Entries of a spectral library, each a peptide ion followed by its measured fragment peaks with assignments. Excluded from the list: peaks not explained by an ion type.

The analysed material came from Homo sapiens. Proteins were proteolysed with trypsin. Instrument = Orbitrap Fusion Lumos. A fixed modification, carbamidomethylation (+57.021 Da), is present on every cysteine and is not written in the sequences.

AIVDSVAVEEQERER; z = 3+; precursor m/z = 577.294
157.133 / 58.45 (a2), 159.113 / 1.64 (int SV-CO)
171.113 / 1.40 (int VA), 175.119 / 7.56 (y1)
185.128 / 20.81 (b2), 187.107 / 4.11 (int SV)
215.103 / 2.92 (int VD), 258.145 / 1.84 (int SVA)
284.125 / 3.98 (int VDS-H2O), 284.198 / 1.28 (b3)
302.135 / 4.06 (int VDS), 304.162 / 1.87 (y2)
359.188 / 1.50 (y5++), 373.171 / 2.61 (int DSVA)
423.710 / 2.87 (y6++), 443.240 / 1.53 (y3-NH3)
460.262 / 3.16 (y3), 537.763 / 3.07 (y8++)
573.281 / 17.38 (y9++), 622.816 / 6.51 (y10++)
623.317 / 6.73 (y10++ isotope), 657.322 / 1.66 (y11-H2O++)
666.331 / 39.58 (y11++), 700.336 / 1.42 (y5-NH3)
714.842 / 3.12 (y12-H2O++), 715.341 / 3.38 (y12-H2O++ isotope)
717.362 / 1.65 (y5), 723.844 / 51.03 (y12++)
764.373 / 4.30 (y13-H2O++), 773.377 / 100.00 (y13++)
829.380 / 3.38 (y6-NH3), 846.400 / 1.43 (y6)
958.423 / 6.54 (y7-NH3), 975.447 / 2.03 (y7)
1057.484 / 4.47 (y8-NH3), 1128.524 / 5.67 (y9-NH3)
Reliability: very strong

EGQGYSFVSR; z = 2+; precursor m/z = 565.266
120.080 / 5.87 (Imm-F), 136.075 / 20.14 (Imm-Y)
169.060 / 14.43 (b2-H2O), 175.118 / 38.01 (y1)
186.087 / 20.92 (int GQ), 262.150 / 26.71 (y2)
297.119 / 41.26 (b3-H2O), 298.103 / 20.04 (b3-NH3)
315.130 / 3.97 (b3), 354.141 / 31.40 (b4-H2O)
361.220 / 17.93 (y3), 463.230 / 13.51 (y8-H2O++)
508.287 / 22.41 (y4), 517.202 / 6.47 (b5-H2O)
595.320 / 96.88 (y5), 758.381 / 34.23 (y6)
815.406 / 100.00 (y7), 943.462 / 5.63 (y8)
944.469 / 6.12 (y8 isotope), 1000.482 / 6.77 (y9)
Reliability: very strong